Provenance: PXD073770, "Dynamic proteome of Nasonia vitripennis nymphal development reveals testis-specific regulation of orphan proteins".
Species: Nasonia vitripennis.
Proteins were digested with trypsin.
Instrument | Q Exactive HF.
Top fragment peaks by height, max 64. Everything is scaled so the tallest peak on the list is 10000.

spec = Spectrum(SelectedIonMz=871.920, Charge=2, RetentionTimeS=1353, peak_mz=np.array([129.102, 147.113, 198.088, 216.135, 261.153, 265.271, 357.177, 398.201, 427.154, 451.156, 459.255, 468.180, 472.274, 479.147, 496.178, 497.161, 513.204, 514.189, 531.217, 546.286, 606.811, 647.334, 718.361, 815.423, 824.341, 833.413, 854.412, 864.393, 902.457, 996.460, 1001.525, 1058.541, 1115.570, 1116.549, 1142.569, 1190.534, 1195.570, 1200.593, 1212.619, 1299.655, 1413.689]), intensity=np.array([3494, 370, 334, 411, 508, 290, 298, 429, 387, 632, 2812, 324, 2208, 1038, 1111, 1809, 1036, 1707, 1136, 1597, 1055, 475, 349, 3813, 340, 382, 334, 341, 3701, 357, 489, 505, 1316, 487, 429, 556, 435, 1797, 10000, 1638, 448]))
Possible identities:
1. GSANNSPGGVSPATSPTGGK	99%
Share of listed intensity explained: 75%; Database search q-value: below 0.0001; From protein: EndoU domain-containing protein (A0A7M7G8R8); Protein positions: 272-291; Taxon: Nasonia vitripennis; Measured neutral mass: 1741.825 Da; Residues whose order the peaks leave open: G1-N4, P16-T17
Assigned peaks: 1212.619 is y14, 815.423 is y9, 902.457 is y10, 129.102 is y1-H2O, 459.255 is y5, 514.189 is b6-NH3, 1299.655 is y15, 546.286 is y6, 1115.570 is y13, 531.217 is b6, 606.811 is y14 2+, 513.204 is b6-H2O, 261.153 is y3, 1058.541 is y12, 1001.525 is y11, 647.334 is y7, 1413.689 is y16, 398.201 is int(PGGVS), 427.154 is b5-NH3, 147.113 is y1, 718.361 is y8, 824.341 is b10-NH3, 198.088 is b3-H2O, 357.177 is int(SPAT)